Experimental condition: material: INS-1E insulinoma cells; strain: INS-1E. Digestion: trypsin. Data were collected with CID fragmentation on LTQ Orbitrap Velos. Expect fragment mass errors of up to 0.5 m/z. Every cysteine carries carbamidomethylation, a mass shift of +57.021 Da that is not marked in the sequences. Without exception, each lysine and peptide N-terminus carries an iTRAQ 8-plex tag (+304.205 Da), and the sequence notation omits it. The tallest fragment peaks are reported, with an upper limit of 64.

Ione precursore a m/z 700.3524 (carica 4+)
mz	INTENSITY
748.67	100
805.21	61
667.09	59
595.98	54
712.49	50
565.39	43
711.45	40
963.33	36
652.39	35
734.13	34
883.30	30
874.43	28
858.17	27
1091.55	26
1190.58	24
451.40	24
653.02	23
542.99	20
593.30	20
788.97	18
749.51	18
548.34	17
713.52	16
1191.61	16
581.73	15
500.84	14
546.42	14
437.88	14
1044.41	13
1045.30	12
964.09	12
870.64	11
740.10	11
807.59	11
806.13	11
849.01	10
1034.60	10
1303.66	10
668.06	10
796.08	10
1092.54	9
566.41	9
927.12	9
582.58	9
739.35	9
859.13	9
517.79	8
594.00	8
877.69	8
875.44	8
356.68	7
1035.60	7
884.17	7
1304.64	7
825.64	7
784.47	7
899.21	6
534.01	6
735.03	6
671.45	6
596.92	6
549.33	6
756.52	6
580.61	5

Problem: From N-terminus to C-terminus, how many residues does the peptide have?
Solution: Length: 18 residues.

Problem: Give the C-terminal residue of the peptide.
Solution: Lysine (K).

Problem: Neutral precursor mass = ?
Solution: The expression (m/z − 1.00728) × 4 evaluates to 2797.380 Da.

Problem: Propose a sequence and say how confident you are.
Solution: DQYYCGVLYFTGSDIFNK
Match confidence: near certain

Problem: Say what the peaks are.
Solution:
y10++	748.67
y11++	805.21
y9++	667.09
b7++	595.98
y3	712.49
y2	565.39
b3	711.45
y14++	963.33
b8++	652.39
b9++	734.13
y13++	883.30
b4	874.43
b11++	858.17
b6	1091.55
b7	1190.58
y1	451.40
y7++	542.99
b2	548.34
y3 isotope	713.52
b7 isotope	1191.61
b15++ or y15++	1044.41
b10++ or y4-H2O	807.59
b11-H2O++	849.01
b5	1034.60
b8	1303.66
y11-H2O++	796.08
b6 isotope	1092.54
y2 isotope	566.41
b12-H2O++	877.69
b4 isotope	875.44
b5 isotope	1035.60
b8 isotope	1304.64
y4	825.64
b2 isotope	549.33

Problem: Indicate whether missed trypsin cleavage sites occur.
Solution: No.